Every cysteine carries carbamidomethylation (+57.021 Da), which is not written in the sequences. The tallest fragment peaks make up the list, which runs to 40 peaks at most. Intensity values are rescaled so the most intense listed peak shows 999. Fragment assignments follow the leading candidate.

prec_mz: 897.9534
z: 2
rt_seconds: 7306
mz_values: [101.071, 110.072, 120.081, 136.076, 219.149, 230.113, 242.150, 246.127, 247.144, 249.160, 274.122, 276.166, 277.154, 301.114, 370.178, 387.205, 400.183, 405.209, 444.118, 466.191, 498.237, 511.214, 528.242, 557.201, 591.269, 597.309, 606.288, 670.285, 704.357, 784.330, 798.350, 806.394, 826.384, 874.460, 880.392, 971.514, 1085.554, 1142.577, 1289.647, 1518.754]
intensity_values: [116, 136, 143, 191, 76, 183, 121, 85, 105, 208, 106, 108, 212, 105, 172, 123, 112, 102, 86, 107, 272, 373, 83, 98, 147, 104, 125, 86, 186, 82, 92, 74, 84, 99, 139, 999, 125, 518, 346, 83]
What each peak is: 971.514 y9 | 1142.577 y11 | 1289.647 y12 | 277.154 b2 | 249.160 a2 | 136.076 immonium Y | 704.357 y6 | 230.113 int. TQ | 591.269 y5 | 120.081 immonium F | 1085.554 y10 | 101.071 immonium Q | 276.166 y2 | 405.209 y3 | 874.460 y8 | 1518.754 y14
Call: LYTQFGNPGLLADETR
P(correct): 99%
Not ruled out: none
Calculated mass: 1793.8948 Da | Explained intensity: 56% | Cleavages seen: 10 of 15 | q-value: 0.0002 | Observed mass: 1793.892 Da | Residues whose order the peaks leave open: L1-Y2, T3-Q4, G9-L10, A12-D13, T15-R16

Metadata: Organism(s): Aedes aegypti aegypti. Aedes aegypti females were injected with dsRNA against eggshell organizing factor 1 (EOF1) or a firefly luciferase control, then blood fed. Eggshells from mature follicles were isolated and their proteins compared by proteomics to find proteins changed by EOF1 knockdown. Conditions of this sample: material: eggshell from mature ovarian follicles; extract: 6 M guanidine hydrochloride extraction, gel band; time: 4 days after blood meal. Protein digestion was performed with trypsin. Instrument: Q Exactive Plus.